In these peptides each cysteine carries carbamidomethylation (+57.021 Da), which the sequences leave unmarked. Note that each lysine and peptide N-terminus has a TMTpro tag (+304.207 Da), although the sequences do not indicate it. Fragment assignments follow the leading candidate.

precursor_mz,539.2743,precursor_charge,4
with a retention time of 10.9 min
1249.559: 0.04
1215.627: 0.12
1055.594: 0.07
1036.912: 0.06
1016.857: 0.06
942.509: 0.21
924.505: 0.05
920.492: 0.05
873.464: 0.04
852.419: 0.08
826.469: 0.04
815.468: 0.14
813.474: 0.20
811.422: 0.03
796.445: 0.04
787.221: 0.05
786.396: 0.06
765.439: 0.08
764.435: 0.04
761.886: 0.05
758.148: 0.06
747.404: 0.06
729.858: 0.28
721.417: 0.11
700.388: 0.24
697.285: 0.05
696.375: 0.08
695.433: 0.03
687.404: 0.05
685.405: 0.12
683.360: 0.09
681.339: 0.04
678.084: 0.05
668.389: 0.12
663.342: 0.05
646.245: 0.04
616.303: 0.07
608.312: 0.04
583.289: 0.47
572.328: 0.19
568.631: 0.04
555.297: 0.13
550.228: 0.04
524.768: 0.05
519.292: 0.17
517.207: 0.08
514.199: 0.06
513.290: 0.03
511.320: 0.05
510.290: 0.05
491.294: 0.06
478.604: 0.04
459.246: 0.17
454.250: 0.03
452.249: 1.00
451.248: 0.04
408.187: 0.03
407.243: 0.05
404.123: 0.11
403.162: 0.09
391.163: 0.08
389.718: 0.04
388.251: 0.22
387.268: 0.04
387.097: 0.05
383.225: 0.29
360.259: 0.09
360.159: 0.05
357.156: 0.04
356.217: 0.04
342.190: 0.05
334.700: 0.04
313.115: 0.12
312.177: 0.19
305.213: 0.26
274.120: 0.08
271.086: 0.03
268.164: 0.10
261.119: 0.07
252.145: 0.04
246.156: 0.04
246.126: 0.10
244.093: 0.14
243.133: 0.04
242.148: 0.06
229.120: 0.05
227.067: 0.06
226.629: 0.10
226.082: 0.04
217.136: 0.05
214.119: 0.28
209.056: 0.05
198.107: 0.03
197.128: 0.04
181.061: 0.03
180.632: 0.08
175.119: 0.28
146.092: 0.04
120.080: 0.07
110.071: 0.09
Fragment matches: 175.119 y(1) +R; 312.177 y(2) +H; 459.246 y(3) +F; 572.328 y(4) +L; 700.388 y(5) +Q; 813.474 y(6) +L; 407.243 y(6) 2+; 942.509 y(7) +E; 1055.594 y(8) +L; 1215.627 y(9) +C; 608.312 y(9) 2+; 729.858 y(11) 2+ +DQ; 786.396 y(12) 2+ +L; 452.249 b(1) +M[Oxidation]; 583.289 b(2) +M; 696.375 b(3) +L; 683.360 y(5)-NH3; 342.190 y(5)-NH3 2+; 796.445 y(6)-NH3; 924.505 y(7)-H2O; 519.292 y(8)-H2O 2+; 663.342 y(10)-H2O 2+; 747.404 b(4)-CH4SO; 555.297 a(2); 668.389 a(3); 229.120 internal LD; 242.148 internal LQ; 243.133 internal LE; 244.093 internal DQ; 246.126 internal CL-CO; 274.120 internal CL; 356.217 internal LEL; 360.159 internal MLD; 403.162 internal CLE; 404.123 internal DQC; 517.207 internal LDQC; 110.071 imm(H); 120.080 imm(F); 305.213 cleaved tag
Plausible peptides: {"M[Oxidation]MLDQCLELQLFHR": "confident"}
Modified residues: oxidation on M1; Calculated mass: 2153.0756 Da; Mass error: -3.5 ppm; Matched intensity: 59%; Protein: Spectrin alpha chain, non-erythrocytic 1 (SPTAN1, Q13813); Organism: Homo sapiens; Measured neutral mass: 2153.068 Da

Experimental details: Origin (species): Homo sapiens. Sample details: run type: fraction series; material: spinal cord tissue; extract: high-pH reversed-phase peptide fraction; fraction: 06. The protease here was trypsin. Data were collected with HCD fragmentation on Orbitrap Astral.